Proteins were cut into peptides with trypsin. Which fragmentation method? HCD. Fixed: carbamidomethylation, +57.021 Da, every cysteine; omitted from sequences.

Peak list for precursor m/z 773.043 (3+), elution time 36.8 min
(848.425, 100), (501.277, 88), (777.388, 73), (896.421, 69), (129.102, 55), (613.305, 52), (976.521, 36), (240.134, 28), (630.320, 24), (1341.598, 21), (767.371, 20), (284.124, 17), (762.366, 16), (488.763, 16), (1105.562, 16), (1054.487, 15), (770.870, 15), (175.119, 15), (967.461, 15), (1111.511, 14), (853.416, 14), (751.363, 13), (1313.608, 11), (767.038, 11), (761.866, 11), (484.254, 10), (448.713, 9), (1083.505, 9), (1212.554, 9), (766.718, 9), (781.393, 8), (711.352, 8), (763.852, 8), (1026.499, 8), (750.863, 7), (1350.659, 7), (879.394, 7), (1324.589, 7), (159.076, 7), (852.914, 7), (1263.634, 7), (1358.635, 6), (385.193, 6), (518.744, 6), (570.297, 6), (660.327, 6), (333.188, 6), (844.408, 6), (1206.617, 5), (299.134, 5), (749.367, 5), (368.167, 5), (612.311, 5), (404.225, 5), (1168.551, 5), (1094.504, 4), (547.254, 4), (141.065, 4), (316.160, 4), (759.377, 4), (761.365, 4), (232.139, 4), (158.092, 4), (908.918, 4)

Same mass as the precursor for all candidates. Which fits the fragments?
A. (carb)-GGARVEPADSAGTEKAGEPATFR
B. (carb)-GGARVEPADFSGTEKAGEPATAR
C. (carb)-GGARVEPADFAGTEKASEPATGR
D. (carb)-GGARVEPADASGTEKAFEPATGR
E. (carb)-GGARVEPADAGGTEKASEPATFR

The answer is D.

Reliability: 99%
Matched peaks:
- int. AS-H2O, 141.065
- y(1)-NH3, 158.092
- int. AS, 159.076
- y(1), 175.119
- y(2), 232.139
- int. PAD, 284.124
- y(3)-NH3, 316.160
- y(3), 333.188
- b(4)-NH3, 368.167
- b(4), 385.193
- y(4), 404.225
- b(9)++, 448.713
- y(9)++, 488.763
- y(5), 501.277
- b(11)-H2O++, 518.744
- b(12)-H2O++, 547.254
- y(6)-H2O, 612.311
- b(6), 613.305
- y(6), 630.320
- y(14)++, 711.352
- y(7)-H2O, 759.377
- b(16)-H2O++, 761.866
- b(16)-H2O++ M+1, 762.366
- prec-H2O+++, 767.038
- prec-NH3+++, 767.371
- b(16)++, 770.870
- y(7), 777.388
- b(8), 781.393
- b(17)++, 844.408
- y(8), 848.425
- y(17)++, 852.914
- y(17)++ M+1, 853.416
- b(9)-NH3, 879.394
- b(9), 896.421
- b(18)++, 908.918
- b(10), 967.461
- y(9), 976.521
- a(11), 1026.499
- b(11), 1054.487
- y(10), 1105.562
- b(12), 1111.511
- y(11), 1206.617
- b(13), 1212.554
- y(12), 1263.634
- a(14), 1313.608
- b(14), 1341.598
- y(13), 1350.659